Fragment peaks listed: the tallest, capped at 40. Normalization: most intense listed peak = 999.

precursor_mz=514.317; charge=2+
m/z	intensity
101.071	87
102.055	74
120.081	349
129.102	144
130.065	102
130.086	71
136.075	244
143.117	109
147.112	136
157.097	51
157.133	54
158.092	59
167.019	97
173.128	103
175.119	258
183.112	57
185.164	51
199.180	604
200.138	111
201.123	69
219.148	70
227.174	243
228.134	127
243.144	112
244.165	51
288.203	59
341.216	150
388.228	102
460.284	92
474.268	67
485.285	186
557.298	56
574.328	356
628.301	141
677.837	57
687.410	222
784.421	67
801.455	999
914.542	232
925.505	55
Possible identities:
  ILNINTALR	high, 99%
Molecular formula: C45H82N14O13; Calculated mass: 1026.6186 Da; Backbone bonds with an ion: 7 of 8; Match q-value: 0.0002
Fragment assignments:
y1: 175.119
y2: 288.203
y4: 460.284
y5: 574.328
y6: 687.410
y7: 801.455
y8: 914.542
b2: 227.174
b3: 341.216
y1-NH3: 158.092
y5-NH3: 557.298
y7-NH3: 784.421
a2: 199.180
internal-LN-CO: 200.138
internal-LN: 228.134

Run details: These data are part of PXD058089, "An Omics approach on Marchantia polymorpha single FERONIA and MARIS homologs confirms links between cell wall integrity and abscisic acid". Species: Marchantia polymorpha. Sample conditions: run type: fraction series; material: thallus with rhizoids; pooled conditions: Tak-1, Tak-2, Mpfer-1, Mpmri-1; extract: strong cation exchange fractionation; fraction: SCX fraction 6. Digestion protease: trypsin. The measurements used Q Exactive Plus as the mass spectrometer and HCD for fragmentation.